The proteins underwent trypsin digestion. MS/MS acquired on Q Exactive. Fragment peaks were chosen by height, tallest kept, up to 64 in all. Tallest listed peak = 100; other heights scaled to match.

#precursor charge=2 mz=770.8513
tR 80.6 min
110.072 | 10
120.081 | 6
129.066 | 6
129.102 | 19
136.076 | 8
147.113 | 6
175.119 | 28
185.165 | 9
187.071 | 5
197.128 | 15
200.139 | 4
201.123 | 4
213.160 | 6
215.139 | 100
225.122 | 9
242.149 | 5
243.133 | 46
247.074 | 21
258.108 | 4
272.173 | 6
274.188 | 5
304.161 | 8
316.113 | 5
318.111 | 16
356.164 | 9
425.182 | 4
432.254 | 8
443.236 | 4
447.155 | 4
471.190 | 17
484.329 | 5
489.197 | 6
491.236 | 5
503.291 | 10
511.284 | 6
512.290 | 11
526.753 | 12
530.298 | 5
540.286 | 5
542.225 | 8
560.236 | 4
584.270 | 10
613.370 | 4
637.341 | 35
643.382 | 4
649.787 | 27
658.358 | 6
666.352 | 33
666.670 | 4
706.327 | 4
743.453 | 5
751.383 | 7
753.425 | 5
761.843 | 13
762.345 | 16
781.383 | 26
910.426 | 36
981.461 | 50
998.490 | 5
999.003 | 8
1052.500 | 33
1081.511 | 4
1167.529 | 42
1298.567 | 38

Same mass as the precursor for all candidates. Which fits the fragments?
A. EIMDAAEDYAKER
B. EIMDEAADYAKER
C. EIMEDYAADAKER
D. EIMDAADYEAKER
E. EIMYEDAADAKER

A, which is EIMDAAEDYAKER. The b and y ions that match come to 19 for A, 15 for B, 10 for C, 17 for D and 10 for E.

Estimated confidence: 99%
Peak assignments: 136.076 immonium Y, 175.119 y1, 187.071 int. DA, 200.139 int. AK, 215.139 a2, 225.122 b2-H2O, 243.133 b2, 247.074 int. MD, 258.108 int. DAA, 304.161 y2, 316.113 int. AED, 318.111 int. MDA, 356.164 b3-H2O, 432.254 y3, 471.190 b4-H2O, 489.197 b4, 491.236 y8++, 503.291 y4, 526.753 y9++, 542.225 b5-H2O, 560.236 b5, 584.270 y10++, 649.787 y11++, 666.352 y5, 706.327 y12++, 761.843 precursor-H2O++, 762.345 precursor-H2O++ isotope, 781.383 y6, 910.426 y7, 981.461 y8, 1052.500 y9, 1167.529 y10, 1298.567 y11